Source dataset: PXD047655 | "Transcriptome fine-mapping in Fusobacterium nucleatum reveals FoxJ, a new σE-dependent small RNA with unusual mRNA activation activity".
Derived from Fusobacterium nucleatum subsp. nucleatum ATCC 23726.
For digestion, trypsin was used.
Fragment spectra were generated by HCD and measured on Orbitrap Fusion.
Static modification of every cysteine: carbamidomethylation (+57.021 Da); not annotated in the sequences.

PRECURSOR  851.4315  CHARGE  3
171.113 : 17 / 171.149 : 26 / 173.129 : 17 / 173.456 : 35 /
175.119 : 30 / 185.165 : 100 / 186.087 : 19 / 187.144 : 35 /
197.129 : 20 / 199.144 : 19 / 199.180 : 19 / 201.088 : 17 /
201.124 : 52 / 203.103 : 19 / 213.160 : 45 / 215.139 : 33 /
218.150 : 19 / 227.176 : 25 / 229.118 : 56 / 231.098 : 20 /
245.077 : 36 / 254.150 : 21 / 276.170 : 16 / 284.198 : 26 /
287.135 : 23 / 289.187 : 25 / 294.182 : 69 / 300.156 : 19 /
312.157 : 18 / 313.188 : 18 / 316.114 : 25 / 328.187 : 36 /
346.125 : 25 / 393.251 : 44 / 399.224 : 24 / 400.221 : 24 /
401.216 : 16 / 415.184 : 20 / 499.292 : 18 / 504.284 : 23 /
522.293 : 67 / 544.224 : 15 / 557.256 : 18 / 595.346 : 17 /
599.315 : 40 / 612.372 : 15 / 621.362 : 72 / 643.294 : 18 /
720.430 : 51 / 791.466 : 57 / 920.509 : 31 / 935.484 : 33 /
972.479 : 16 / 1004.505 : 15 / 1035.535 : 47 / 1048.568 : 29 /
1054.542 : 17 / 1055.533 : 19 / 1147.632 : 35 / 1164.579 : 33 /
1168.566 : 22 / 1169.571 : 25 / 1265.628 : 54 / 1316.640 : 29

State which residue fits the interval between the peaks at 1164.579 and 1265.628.
For a gap of 101.049, the match is threonine (T), with residue mass 101.048.

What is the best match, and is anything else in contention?
LVANTLMNDTTLTEDEAVVEVFK
Est. probability: 0.99

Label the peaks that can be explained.
171.113 (internal VA), 171.149 (internal VV-CO), 185.165 (a2), 186.087 (internal AN), 187.144 (internal TL-CO), 197.129 (y3 2+), 199.144 (internal VV), 201.088 (internal EA), 201.124 (internal VE-CO), 203.103 (internal TT), 213.160 (b2), 215.139 (internal TL), 229.118 (internal VE), 231.098 (internal TE), 245.077 (internal ED), 276.170 (y2-H2O), 284.198 (b3), 287.135 (internal ANT), 294.182 (y2), 300.156 (internal EAV), 316.114 (internal DEA), 328.187 (internal VVE), 346.125 (internal TED), 393.251 (y3), 399.224 (internal EAVV), 400.221 (internal ANTL), 415.184 (internal DEAV), 499.292 (b5), 504.284 (y4-H2O), 522.293 (y4), 595.346 (b6-NH3), 612.372 (b6), 621.362 (y5), 720.430 (y6), 791.466 (y7), 920.509 (y8), 972.479 (b9), 1035.535 (y9), 1164.579 (y10), 1265.628 (y11)

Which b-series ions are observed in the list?
b2, b3, b5, b6 and b9.

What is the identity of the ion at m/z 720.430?
Peak m/z 720.430 -> y6: the last 6 residues (VVEVFK), charge 1+.